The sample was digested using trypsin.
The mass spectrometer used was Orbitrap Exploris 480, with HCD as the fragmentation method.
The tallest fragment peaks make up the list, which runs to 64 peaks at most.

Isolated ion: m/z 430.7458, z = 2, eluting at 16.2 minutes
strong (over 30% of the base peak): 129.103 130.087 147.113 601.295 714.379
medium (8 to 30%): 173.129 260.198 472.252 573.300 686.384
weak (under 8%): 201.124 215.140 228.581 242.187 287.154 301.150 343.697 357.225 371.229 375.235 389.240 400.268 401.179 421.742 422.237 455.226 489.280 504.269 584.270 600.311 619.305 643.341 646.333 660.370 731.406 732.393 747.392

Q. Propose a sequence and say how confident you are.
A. SIRDEIK (prob. 99%)

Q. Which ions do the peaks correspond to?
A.
- 129.103: y1-H2O
- 130.087: y1-NH3
- 147.113: y1
- 173.129: a2
- 201.124: b2
- 242.187: y2-H2O
- 260.198: y2
- 301.150: b5(2+)
- 357.225: b3
- 371.229: y3-H2O
- 389.240: y3
- 401.179: int(RDE)
- 421.742: p-H2O(2+)
- 422.237: p-NH3(2+)
- 455.226: b4-NH3
- 472.252: b4
- 504.269: y4
- 573.300: a5
- 584.270: b5-NH3
- 601.295: b5
- 643.341: y5-NH3
- 660.370: y5
- 686.384: a6
- 714.379: b6

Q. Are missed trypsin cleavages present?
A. Count: 1. Location: after R3.

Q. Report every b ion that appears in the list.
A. b2, b3, b4, b5 and b6.

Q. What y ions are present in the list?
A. y1, y2, y3, y4 and y5.